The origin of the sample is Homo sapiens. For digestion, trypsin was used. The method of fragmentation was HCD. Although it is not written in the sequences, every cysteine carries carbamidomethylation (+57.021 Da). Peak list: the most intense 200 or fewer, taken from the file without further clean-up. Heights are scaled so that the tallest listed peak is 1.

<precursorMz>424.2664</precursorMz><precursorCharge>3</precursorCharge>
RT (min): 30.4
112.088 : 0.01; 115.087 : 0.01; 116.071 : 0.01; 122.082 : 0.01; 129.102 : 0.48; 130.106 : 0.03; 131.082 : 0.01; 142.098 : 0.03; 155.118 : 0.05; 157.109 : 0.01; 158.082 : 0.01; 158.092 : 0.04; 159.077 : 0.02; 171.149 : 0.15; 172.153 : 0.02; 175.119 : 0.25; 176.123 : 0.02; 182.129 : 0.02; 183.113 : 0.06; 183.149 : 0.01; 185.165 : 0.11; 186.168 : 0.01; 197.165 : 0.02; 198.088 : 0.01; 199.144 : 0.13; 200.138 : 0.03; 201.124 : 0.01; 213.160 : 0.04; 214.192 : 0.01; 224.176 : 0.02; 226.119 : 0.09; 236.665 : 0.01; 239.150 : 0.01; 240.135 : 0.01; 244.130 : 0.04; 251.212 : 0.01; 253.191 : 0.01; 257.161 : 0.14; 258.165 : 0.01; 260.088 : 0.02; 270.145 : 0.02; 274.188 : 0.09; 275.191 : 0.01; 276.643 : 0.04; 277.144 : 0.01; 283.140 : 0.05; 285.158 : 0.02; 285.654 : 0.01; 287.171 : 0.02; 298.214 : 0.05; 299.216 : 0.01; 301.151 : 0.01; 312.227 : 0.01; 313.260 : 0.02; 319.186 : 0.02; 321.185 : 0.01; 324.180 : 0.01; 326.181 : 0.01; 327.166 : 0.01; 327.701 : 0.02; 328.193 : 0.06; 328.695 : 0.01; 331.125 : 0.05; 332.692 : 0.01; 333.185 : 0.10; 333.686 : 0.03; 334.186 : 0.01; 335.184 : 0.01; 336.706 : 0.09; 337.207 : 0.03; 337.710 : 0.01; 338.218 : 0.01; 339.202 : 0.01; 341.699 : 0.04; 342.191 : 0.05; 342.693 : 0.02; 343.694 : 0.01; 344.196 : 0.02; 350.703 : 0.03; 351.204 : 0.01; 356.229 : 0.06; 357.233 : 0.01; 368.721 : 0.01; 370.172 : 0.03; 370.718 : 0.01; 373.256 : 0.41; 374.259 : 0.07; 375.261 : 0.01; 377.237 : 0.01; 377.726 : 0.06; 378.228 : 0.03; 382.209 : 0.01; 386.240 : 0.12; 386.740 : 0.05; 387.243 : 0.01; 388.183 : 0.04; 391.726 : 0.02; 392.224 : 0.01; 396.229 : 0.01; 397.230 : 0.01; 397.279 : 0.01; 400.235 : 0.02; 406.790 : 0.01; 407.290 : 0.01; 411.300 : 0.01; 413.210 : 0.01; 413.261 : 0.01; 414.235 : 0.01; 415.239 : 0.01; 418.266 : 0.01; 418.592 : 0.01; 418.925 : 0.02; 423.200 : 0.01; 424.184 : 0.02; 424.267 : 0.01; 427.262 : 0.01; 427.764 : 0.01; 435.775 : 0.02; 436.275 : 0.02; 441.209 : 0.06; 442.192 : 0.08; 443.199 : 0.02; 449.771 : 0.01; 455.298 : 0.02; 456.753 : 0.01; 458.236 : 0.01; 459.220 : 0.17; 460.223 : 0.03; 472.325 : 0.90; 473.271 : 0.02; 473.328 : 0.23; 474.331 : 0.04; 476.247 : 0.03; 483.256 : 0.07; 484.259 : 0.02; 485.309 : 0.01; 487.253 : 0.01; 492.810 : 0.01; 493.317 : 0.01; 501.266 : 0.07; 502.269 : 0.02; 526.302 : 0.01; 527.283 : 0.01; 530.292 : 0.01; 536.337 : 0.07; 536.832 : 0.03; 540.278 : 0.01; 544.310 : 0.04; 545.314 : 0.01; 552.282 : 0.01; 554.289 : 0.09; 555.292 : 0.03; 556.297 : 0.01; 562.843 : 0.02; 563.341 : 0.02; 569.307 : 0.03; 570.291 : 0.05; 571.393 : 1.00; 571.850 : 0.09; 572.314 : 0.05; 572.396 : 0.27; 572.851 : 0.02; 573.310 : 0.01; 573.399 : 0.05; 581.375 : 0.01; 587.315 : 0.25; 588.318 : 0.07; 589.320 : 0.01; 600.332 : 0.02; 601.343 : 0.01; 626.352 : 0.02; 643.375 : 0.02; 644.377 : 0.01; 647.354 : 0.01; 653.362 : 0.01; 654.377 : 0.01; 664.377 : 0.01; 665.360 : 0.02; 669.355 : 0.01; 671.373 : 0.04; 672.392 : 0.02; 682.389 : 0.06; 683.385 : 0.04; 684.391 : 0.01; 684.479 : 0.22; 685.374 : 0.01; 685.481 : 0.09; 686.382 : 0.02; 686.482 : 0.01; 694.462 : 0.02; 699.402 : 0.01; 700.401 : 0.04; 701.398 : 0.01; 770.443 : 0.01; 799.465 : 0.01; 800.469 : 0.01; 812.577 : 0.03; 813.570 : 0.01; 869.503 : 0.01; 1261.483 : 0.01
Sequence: KASGDKIVVVVR (very strong)
Modified residues: none | Molecular formula: C56H103N17O16 | Precursor neutral mass: 1269.777 Da | Order not fixed by the main ion series: none
Identified fragments:
571.393 y5
472.325 y4
373.256 y3
572.396 y5+i
587.315 b6
175.119 y1
473.328 y4+i
684.479 y6
459.220 b5
171.149 internal VV-CO
257.161 y2-NH3
199.144 internal VV
185.165 internal IV-CO
274.188 y2
571.850 y11^2
685.481 y6+i
442.192 b5-NH3
374.259 y3+i
588.318 b6+i
536.337 y10^2
183.113 b2-NH3
682.389 b7-H2O
356.229 y3-NH3
441.209 b5-H2O
573.399 y5+2i
342.191 b7-NH3^2
331.125 internal ASGD
570.291 b6-NH3
298.214 internal VVV
213.160 internal IV
341.699 b7-H2O^2
388.183 internal SGDK
158.092 y1-NH3
244.130 internal DK
700.401 b7
474.331 y4+2i
460.223 b5+i
569.307 b6-H2O
200.138 b2
812.577 y7
350.703 b7^2
285.158 b6-H2O^2
562.843 y11-H2O^2
455.298 y4-NH3
260.088 internal SGD
182.129 b2-H2O
400.235 b8^2
342.693 b7-NH3^2+i
344.196 b4
563.341 y11-H2O^2+i
159.077 internal AS
391.726 b8-NH3^2
287.171 b3
172.153 internal VV-CO+i
176.123 y1+i
270.145 b3-NH3
443.199 b5-NH3+i
799.465 b8
686.482 y6+2i
351.204 b7^2+i
424.267 p^3
589.320 b6+2i
406.790 y7^2
327.166 b4-NH3
186.168 internal IV-CO+i
392.224 b8-NH3^2+i
275.191 y2+i
414.235 internal GDKI
131.082 internal AS-CO
326.181 b4-H2O
258.165 y2-NH3+i
312.227 internal IVV
418.592 p-NH3^3
112.088 immonium R-NH3
299.216 internal VVV+i
301.151 internal GDK
397.279 internal VVVV
236.665 y4^2
701.398 b7+i
375.261 y3+2i
157.109 y1-H2O
492.810 y9^2
418.266 p-H2O^3
800.469 b8+i
357.233 y3-NH3+i
449.771 b9^2
407.290 y7^2+i
411.300 internal IVVV